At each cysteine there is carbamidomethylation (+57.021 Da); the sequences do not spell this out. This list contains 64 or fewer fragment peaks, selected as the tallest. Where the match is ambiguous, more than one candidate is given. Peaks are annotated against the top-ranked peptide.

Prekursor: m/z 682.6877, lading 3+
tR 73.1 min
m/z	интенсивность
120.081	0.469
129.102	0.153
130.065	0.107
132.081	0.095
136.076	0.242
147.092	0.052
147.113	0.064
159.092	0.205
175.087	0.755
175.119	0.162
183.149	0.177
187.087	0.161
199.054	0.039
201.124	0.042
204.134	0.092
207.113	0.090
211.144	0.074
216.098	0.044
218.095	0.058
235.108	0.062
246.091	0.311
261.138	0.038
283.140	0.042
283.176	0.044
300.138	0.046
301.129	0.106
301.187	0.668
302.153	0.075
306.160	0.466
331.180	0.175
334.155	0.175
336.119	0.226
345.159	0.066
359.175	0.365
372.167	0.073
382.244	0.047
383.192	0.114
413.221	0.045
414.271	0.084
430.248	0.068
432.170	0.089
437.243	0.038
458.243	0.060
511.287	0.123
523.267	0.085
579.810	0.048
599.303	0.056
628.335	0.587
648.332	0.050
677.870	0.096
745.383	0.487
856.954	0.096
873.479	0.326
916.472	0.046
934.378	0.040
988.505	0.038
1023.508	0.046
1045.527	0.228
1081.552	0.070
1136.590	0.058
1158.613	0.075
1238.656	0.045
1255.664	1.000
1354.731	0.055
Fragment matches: y12 = 1255.66; y12++ = 628.34; y7 = 745.38; immonium F = 120.08; a2 = 306.16; internal GGML = 359.18; y8 = 873.48; internal GGM = 246.09; y10 = 1045.53; immonium W = 159.09; internal PI-CO = 183.15; b2 = 334.16; y1 = 175.12; internal PIGDK = 511.29; internal PIGD = 383.19; internal WGG = 301.13; y17++ = 856.95; y13++ = 677.87; internal WGGM = 432.17; y10++ = 523.27; internal GML = 302.15; y11 = 1158.61; internal PI = 211.14; y13 = 1354.73; y6 = 648.33; y11++ = 579.81; internal SI = 201.12; y8++ = 437.24; y9 = 988.51
Proposed sequence: FWGGMLVPIGDKPSSIADR, 99%
Modified residues: none | Formula: C93H144N24O26S | Precursor mass error: +0.4 ppm | Matched intensity: 60% | Bond coverage: 10 of 18 | Protein's organism: Homo sapiens | Residues the ladder does not order: F1-W2, G3-L6, S14-D18

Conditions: The sample was sourced from Homo sapiens. Conditions of this sample: clinical group: histologically normal; time: adult; material: heart; extract: SDS-PAGE gel protein fractionation; method: gel fractionation, LTQ Orbitrap Elite; fraction: 13. Precursor fragmentation: HCD.